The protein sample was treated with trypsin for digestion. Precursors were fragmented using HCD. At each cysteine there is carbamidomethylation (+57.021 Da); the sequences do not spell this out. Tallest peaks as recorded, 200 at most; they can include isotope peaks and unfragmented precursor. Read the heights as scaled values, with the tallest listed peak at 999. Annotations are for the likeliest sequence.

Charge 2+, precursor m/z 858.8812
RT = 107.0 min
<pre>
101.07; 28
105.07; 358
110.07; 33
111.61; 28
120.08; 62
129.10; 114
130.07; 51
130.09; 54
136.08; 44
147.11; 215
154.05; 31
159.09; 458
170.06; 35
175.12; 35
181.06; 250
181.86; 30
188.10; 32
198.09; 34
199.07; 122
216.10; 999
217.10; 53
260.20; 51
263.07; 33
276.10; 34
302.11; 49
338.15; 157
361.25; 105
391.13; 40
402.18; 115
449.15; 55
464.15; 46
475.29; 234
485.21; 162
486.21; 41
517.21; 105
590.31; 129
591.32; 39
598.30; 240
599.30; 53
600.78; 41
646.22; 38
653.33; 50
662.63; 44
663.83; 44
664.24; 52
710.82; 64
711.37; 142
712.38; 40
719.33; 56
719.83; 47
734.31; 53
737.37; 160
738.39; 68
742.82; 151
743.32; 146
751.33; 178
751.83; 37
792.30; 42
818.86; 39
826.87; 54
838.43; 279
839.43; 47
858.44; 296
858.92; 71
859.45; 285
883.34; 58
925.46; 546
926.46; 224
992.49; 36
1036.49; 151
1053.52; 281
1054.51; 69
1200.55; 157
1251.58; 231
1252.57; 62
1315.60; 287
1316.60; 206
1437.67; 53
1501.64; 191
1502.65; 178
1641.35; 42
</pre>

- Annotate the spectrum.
  216.10 b2, 925.46 y8, 159.09 immonium W, 1315.60 y11, 1053.52 y9, 838.43 y7, 475.29 y4, 1251.58 y11-CH4SO, 926.46 y8+i, 147.11 y1, 1316.60 y11+i, 1501.64 y12, 751.33 y12^2, 1502.65 y12+i, 737.37 y6, 1200.55 y10, 1036.49 y9-NH3, 742.82 y12-NH3^2, 743.32 y12-NH3^2+i, 590.31 y5, 199.07 b2-NH3, 402.18 b3, 129.10 y1-H2O, 361.25 y3, 517.21 b4, 1252.57 y11-CH4SO+i, 120.08 immonium F, 719.33 y12-CH4SO^2, 449.15 internal WDM[Oxidation], 130.09 y1-NH3, 1437.67 y12-CH4SO, 217.10 b2+i, 664.24 b5, 260.20 y2, 302.11 internal WD, 839.43 y7+i, 719.83 y12-CH4SO^2+i, 792.30 b6, 600.78 y10^2, 591.32 y5+i, 646.22 b5-H2O, 751.83 y12^2+i, 276.10 internal M[Oxidation]Q, 198.09 b2-H2O, 263.07 internal DM[Oxidation], 188.10 a2, 101.07 immonium Q

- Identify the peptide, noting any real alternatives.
  SQWDM[Oxidation]QSTFDNTIK
Confidence: confident, 99%

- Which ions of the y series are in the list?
  y1, y2, y3, y4, y5, y6, y7, y8, y9, y10, y11 and y12.

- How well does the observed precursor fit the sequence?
  The deviation from the calculated m/z of 858.8803 is +1.0 ppm.

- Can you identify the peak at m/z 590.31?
  At m/z 590.31 the ion is y5, which denotes the last 5 residues (DNTIK), charge 1+.

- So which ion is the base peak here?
  At m/z 216.10: b2, corresponding to the first 2 residues (SQ), charge 1+.